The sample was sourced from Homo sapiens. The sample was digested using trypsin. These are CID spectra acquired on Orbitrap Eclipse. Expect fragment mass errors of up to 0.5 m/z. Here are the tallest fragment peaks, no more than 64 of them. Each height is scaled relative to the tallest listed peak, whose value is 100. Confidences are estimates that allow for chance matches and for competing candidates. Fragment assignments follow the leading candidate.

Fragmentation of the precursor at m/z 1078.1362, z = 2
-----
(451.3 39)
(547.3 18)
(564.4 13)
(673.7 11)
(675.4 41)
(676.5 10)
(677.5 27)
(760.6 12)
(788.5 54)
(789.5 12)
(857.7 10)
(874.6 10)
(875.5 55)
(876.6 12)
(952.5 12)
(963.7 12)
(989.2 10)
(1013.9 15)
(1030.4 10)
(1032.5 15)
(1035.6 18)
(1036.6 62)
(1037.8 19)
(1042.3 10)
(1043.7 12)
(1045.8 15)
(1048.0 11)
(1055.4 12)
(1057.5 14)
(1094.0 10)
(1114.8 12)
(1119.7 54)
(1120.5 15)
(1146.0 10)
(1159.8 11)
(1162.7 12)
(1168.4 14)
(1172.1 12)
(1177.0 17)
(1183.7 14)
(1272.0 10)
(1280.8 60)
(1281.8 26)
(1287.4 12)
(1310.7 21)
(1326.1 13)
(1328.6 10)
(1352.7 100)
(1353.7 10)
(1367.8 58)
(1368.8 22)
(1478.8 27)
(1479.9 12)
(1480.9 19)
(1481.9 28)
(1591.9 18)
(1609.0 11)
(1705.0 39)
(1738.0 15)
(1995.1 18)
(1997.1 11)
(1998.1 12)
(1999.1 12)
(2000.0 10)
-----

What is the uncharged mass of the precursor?
From (m/z − 1.00728) × 2 we get 2154.258 Da.

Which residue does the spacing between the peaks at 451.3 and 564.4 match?
The difference is 113.1, which corresponds to leucine or isoleucine (L/I), residue mass 113.1.

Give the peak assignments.
451.3 (y1), 547.3 (b2), 564.4 (y2), 675.4 (b3), 676.5 (b3 M+1), 677.5 (y3), 760.6 (a4), 788.5 (b4), 789.5 (b4 M+1), 857.7 (b5-H2O), 875.5 (b5), 876.6 (b5 M+1), 1036.6 (y6), 1037.8 (y6 M+1), 1119.7 (b7), 1120.5 (b7 M+1), 1183.7 (y7), 1280.8 (y8), 1281.8 (y8 M+1), 1367.8 (y9), 1368.8 (y9 M+1), 1478.8 (b10), 1479.9 (b10 M+1), 1480.9 (y10), 1591.9 (b11), 1609.0 (y11), 1705.0 (b12), 1738.0 (y12)

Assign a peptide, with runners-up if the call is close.
[TMTpro]-LEQISPFPFDLIK[TMTpro]
How sure: 99%

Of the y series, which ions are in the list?
y1, y2, y3, y6, y7, y8, y9, y10, y11 and y12.

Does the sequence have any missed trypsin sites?
It has none.